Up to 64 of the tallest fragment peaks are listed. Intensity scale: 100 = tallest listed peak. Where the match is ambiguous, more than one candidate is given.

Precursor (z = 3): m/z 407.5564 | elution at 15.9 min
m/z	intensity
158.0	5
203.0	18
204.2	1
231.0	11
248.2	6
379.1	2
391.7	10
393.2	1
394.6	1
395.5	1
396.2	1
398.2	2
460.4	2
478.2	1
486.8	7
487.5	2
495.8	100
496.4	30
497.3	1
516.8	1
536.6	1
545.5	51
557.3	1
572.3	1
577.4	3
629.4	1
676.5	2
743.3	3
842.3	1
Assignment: MVADKVTVETK (98%)
Mods: none
Bonds covered: 4 of 10
Source protein: Chaperone protein HtpG (htpG, A0A1F2PP15)
Location: 127-137
Protein's organism: Acetobacterium wieringae
Measured neutral mass: 1219.647 Da
Order not fixed by the main ion series: M1-V2, D4-V6, T7-E9, T10-K11
Interpreted peaks:
  248.2 y2
  577.4 y5
  460.4 y8++
  495.8 y9++
  231.0 b2
  486.8 y9-H2O++
  203.0 a2
  545.5 y10++ or b5

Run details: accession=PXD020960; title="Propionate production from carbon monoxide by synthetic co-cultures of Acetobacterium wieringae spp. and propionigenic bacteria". The study's record names Acetobacterium wieringae and Anaerotignum neopropionicum DSM 3847. Recorded for this sample: strain: Acetobacterium wieringae strain JM + Anaerotignum neopropionicum DSM 3847; material: cell pellet; treatment: carbon monoxide with 20 mM acetate; medium: basal medium with 1 mM formate, 0.1 g/L yeast extract, 20 mM acetate, CO/N2/CO2 (50:30:20) headspace; time: day 15; extract: SDS lysate, in-gel trypsin digest; fraction: gel slice 2. Protein digestion was performed with trypsin. The measurements used LTQ Orbitrap as the mass spectrometer and CID for fragmentation. Fragment m/z values are accurate only to about 0.5.